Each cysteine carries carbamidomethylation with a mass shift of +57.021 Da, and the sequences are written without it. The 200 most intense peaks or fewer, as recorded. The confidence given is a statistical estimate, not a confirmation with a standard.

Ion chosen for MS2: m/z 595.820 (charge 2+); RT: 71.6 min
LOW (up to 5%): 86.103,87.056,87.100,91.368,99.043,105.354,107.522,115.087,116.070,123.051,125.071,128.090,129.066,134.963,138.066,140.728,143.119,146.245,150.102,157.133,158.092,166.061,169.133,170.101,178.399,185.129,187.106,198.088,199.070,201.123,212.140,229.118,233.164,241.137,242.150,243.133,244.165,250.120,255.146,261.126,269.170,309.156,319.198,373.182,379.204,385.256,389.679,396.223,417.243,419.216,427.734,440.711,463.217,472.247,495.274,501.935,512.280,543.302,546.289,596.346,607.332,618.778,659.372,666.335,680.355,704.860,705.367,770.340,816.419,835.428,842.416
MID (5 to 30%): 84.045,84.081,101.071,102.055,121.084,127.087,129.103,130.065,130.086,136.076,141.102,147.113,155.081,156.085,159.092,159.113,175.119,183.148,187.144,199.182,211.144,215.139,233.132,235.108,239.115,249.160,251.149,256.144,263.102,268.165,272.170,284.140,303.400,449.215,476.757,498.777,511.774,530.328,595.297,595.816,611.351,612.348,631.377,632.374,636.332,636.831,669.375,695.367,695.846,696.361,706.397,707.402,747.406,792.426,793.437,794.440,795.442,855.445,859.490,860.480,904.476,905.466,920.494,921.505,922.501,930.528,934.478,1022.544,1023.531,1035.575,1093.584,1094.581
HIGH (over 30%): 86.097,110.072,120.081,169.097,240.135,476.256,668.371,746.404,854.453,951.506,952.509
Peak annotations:
y1	175.119
y2	272.170
y3	385.256
y5	611.351
y6	668.371
y7	854.453
y7²⁺	427.734
y8	951.506
y8²⁺	476.256
y9	1022.544
y9²⁺	511.774
y10	1093.584
b2	169.097
b3	240.135
y1-NH3	158.092
y2-NH3	255.146
y7-NH3²⁺	419.216
y8-NH3	934.478
a2	141.102
a3	212.140
precursor²⁺	595.816
int(GP-CO)	127.087
int(GP)	155.081
int(LP-CO)	183.148
int(LP)	211.144
int(EL-CO)	215.139
int(EL)	243.133
int(PW-CO)	256.144
int(PW)	284.140
immonium E-H2O	84.045
immonium L/I	86.097
immonium E	102.055
immonium W	159.092
immonium L/I M+1	87.100
int(GP-CO) M+1	128.090
int(GP) M+1	156.085
b2 M+1	170.101
b3 M+1	241.137
y8²⁺ M+1	476.757
y9²⁺ M+1	512.280
y6 M+1	669.375
y8 M+1	952.509
y10 M+1	1094.581
Top candidate: PAAPWGPELPR
Match confidence: 99%
Modifications: none; Calculated monoisotopic mass: 1189.6244 Da; Bond coverage: 9 of 10; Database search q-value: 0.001; Residues the ladder does not order: P7-E8

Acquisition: The sample is from Homo sapiens. Sample conditions: material: cells; extract: anti-Flag immunoprecipitation. Cleaved with trypsin. The measurements used Q Exactive HF as the mass spectrometer and HCD for fragmentation.